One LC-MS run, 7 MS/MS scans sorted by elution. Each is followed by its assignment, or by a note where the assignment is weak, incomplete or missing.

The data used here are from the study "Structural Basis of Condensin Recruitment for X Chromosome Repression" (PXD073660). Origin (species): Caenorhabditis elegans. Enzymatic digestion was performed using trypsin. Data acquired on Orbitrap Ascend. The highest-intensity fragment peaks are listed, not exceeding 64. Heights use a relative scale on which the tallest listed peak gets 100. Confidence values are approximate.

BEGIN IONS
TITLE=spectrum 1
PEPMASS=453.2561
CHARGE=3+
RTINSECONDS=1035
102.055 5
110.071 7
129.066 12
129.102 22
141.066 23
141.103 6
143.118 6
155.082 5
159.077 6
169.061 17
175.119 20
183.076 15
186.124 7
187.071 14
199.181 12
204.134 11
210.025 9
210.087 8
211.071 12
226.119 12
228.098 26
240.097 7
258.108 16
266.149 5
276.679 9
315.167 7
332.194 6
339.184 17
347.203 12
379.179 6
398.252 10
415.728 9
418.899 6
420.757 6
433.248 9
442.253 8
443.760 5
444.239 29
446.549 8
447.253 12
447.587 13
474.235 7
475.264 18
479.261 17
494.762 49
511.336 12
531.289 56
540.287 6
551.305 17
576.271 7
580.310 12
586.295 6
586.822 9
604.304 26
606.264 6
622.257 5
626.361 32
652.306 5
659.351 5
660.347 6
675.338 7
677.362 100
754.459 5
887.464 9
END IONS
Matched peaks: 175.119 y1+ +R | 347.203 y3+ +TA | 475.264 y4+ +Q | 604.304 y5+ +E | 398.252 b3+ +[+57.0215]-RAL | 511.336 b4+ +L | 626.361 b5+ +D | 754.459 b6+ +K | 442.253 b7++ +E | 586.295 y5-H2O+ | 433.248 b7-H2O++ | 447.253 precursor-H2O+++ | 102.055 Imm-E | 447.587 precursor-H2O+++ isotope
Match: [+57.0215]-RALLDKEQTAR
How sure: tentative

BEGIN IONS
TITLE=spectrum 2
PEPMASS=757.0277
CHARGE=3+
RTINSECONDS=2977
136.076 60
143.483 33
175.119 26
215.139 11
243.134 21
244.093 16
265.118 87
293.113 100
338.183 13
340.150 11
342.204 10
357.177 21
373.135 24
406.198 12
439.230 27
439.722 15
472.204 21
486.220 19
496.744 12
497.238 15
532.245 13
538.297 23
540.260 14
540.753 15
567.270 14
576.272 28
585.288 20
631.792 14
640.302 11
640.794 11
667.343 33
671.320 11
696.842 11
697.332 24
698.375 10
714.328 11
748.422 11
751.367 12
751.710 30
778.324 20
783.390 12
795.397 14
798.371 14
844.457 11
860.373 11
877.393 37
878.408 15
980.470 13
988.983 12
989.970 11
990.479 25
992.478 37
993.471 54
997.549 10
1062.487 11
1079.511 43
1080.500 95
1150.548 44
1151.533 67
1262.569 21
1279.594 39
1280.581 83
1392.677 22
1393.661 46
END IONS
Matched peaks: 175.119 y1+ +R | 338.183 y2+ +Y | 439.230 y3+ +T | 538.297 y4+ +V | 667.343 y5+ +E | 795.397 y6+ +Q | 439.722 y7++ +T[-18.0106] | 992.478 y8+ +N | 496.744 y8++ | 1079.511 y9+ +S | 540.260 y9++ | 1150.548 y10+ +A | 1279.594 y11+ +E | 640.302 y11++ | 1392.677 y12+ +I | 696.842 y12++ | 988.983 y17++ | 293.113 b2+ +YE | 406.198 b3+ +L | 778.324 b6+ +DQE | 877.393 b7+ +V | 990.479 b8+ +I | 1062.487 y9-NH3+ | 567.270 y10-NH3++ | 1262.569 y11-NH3+ | 631.792 y11-NH3++ | 980.470 y17-NH3++ | 860.373 b7-NH3+ | 265.118 a2+ | 215.139 internal EL-CO | 243.134 internal EL | 244.093 internal DQ | 342.204 internal EVI | 357.177 internal LDQ | 373.135 internal DQE | 472.204 internal DQEV | 486.220 internal ELDQ | 136.076 Imm-Y
Match: YELDQEVIEASNT[-18.0106]QEVTYR
How sure: fairly confident

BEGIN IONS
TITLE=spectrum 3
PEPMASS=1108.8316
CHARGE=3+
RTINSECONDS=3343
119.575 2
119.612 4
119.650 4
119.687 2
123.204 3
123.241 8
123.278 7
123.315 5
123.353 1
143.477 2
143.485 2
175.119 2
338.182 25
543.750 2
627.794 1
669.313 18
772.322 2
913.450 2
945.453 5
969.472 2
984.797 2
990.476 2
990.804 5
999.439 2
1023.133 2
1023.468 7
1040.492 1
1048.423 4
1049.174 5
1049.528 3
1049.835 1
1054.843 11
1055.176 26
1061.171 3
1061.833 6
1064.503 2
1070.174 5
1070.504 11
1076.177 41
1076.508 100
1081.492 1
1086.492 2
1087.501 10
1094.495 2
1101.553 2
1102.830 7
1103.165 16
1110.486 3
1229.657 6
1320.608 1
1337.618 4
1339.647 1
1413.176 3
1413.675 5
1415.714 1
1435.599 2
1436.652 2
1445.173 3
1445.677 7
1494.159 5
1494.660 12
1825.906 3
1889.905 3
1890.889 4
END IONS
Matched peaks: 175.119 y1+ +R | 338.182 y2+ +Y | 1101.553 y9+ | 1229.657 y10+ +K | 1415.714 y12+ +AD | 1889.905 y16+ | 945.453 y16++ | 1023.133 y26+++ | 772.322 b7+ | 1086.492 b10+ +TGR | 543.750 b10++ | 627.794 b12++ +PA | 1435.599 b13+ +T[+79.9663] | 1048.423 b19++ | 1436.652 b26++ | 1494.159 b27++ +D | 1825.906 y16-CH4SO+ | 913.450 y16-CH4SO++ | 1337.618 b13-H3PO4+ | 669.313 b13-H3PO4++ | 999.439 b19-H3PO4++ | 1445.173 b27-H3PO4++ | 1076.177 precursor-H3PO4+++ | 1087.501 precursor-CH4SO+++ | 1102.830 precursor-H2O+++ | 1103.165 precursor-NH3+++ | 1023.468 y26+++ isotope | 1076.508 precursor-H3PO4+++ isotope | 1445.677 b27-H3PO4++ isotope | 1494.660 b27++ isotope
Match: AADDRNETGRPAT[+79.9663]PTM[+15.9949]EADKTLTSVFDYR
How sure: fairly confident

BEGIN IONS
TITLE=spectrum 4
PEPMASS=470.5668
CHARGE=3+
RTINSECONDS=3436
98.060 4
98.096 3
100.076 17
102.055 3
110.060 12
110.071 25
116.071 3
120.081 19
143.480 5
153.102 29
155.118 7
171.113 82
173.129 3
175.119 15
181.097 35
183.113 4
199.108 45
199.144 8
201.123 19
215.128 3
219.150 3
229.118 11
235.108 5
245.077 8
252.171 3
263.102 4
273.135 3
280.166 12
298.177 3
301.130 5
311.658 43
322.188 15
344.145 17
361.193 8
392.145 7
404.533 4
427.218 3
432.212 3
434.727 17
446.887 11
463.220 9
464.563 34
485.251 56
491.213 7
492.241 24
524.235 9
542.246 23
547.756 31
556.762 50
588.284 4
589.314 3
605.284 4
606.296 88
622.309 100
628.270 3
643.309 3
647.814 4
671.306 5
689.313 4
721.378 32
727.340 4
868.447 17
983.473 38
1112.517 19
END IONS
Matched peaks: 175.119 y1+ +R | 322.188 y2+ +F | 485.251 y3+ +Y | 622.309 y4+ +H | 311.658 y4++ | 721.378 y5+ +V | 361.193 y5++ | 868.447 y6+ +F | 434.727 y6++ | 983.473 y7+ +D | 492.241 y7++ | 1112.517 y8+ +E | 556.762 y8++ | 606.296 y9++ +V | 404.533 y9+++ | 98.060 b1+ +[+26.0157]-A | 199.108 b2+ +T | 298.177 b3+ +V | 427.218 b4+ +E | 542.246 b5+ +D | 689.313 b6+ +F | 463.220 b8++ +VH | 605.284 y4-NH3+ | 547.756 y8-H2O++ | 647.814 y10-H2O++ | 181.097 b2-H2O+ | 280.166 b3-H2O+ | 524.235 b5-H2O+ | 671.306 b6-H2O+ | 171.113 a2+ | 464.563 precursor-H2O+++ | 173.129 internal TV-CO | 183.113 internal TV-H2O | 201.123 internal TV | 229.118 internal VE | 235.108 internal DF-CO | 245.077 internal ED | 263.102 internal DF | 273.135 internal HY-CO | 301.130 internal HY | 344.145 internal VED | 392.145 internal EDF | 491.213 internal VEDF | 102.055 Imm-E | 110.071 Imm-H | 120.081 Imm-F
Match: [+26.0157]-ATVEDFVHYFR
How sure: fairly confident

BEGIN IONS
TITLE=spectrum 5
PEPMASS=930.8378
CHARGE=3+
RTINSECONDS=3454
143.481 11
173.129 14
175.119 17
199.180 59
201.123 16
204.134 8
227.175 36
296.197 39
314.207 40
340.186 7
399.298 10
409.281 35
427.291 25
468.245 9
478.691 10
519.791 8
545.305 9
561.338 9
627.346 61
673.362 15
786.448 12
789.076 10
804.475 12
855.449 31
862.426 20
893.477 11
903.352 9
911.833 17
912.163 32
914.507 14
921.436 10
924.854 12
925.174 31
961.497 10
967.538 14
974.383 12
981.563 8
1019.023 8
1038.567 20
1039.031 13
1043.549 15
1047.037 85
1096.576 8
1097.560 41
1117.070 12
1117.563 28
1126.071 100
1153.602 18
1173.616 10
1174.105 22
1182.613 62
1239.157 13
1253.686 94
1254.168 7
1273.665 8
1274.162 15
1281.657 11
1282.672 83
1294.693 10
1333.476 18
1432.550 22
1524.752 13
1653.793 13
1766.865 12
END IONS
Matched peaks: none made
Match: unassigned

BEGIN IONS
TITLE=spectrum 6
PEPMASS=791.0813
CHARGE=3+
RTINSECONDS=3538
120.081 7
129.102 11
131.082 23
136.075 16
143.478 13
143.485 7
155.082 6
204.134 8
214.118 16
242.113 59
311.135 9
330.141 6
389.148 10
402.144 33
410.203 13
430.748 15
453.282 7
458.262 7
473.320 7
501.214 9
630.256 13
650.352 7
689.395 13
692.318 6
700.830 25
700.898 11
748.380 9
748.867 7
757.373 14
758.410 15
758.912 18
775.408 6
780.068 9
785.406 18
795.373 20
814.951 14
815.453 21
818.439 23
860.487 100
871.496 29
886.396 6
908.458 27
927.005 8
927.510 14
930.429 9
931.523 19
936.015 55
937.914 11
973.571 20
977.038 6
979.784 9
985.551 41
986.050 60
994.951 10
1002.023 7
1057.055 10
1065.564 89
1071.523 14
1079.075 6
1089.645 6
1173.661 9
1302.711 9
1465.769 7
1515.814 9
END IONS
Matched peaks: 473.320 y4+ | 689.395 y6+ +SE | 818.439 y7+ +E | 931.523 y8+ +I | 1173.661 y10+ +NK | 700.898 y12++ +NI | 1515.814 y13+ +D | 758.410 y13++ | 814.951 y14++ +I | 871.496 y15++ +L | 936.015 y16++ +E | 985.551 y17++ +V | 1065.564 y18++ +C[+57.0215] | 242.113 b2+ +[+26.0157]-SQ | 402.144 b3+ +C[+57.0215] | 501.214 b4+ +V | 630.256 b5+ +E | 129.102 y1-H2O+ | 927.005 y16-H2O++ | 927.510 y16-NH3++ | 977.038 y17-NH3++ | 1057.055 y18-NH3++ | 214.118 a2+ | 785.406 precursor-NH3+++ | 389.148 internal C[+57.0215]VE | 458.262 internal KIES | 758.912 y13++ isotope | 815.453 y14++ isotope | 986.050 y17++ isotope
Match: [+26.0157]-SQC[+57.0215]VELIDNINKIESEGLRK
How sure: leaning

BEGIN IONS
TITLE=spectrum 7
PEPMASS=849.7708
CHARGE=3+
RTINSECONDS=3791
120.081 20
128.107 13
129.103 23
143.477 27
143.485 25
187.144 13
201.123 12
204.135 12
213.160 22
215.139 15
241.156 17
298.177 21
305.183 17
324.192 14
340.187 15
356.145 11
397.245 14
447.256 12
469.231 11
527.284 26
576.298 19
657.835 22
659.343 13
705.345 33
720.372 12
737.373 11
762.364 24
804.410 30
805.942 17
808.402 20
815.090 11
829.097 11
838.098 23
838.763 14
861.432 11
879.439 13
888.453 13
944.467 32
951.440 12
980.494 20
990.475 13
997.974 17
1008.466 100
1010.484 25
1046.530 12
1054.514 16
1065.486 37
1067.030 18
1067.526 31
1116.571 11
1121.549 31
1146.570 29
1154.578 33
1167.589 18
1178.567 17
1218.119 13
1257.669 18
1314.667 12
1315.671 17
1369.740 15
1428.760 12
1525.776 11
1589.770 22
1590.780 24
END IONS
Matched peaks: 305.183 y3+ +GTK | 447.256 y5+ +AA | 576.298 y6+ +E | 705.345 y7+ +E | 804.410 y8+ +V | 951.440 y9+ +M[+15.9949] | 1008.466 y10+ +G | 1121.549 y11+ +L | 1589.770 y15+ | 1010.484 y18++ +NMK[+57.0215] | 1067.030 y19++ +L | 1116.571 y20++ +V | 215.139 b2+ +IT | 129.103 y1-H2O+ | 1525.776 y15-CH4SO+ | 879.439 y16-NH3++ | 944.467 y17-H2O++ | 298.177 b3-H2O+ | 397.245 b4-H2O+ | 187.144 a2+ | 356.145 internal PEE | 469.231 internal PEEI | 1067.526 y19++ isotope | 1590.780 y15+ isotope
Match: ITTVLNMK[+57.0215]PEEILGM[+15.9949]VEEAAGTK
How sure: tentative
Not ruled out: ITTVLNM[+57.0215]KPEEILGM[+15.9949]VEEAAGTK [doubtful]
Too few site-determining ions to place the modification firmly.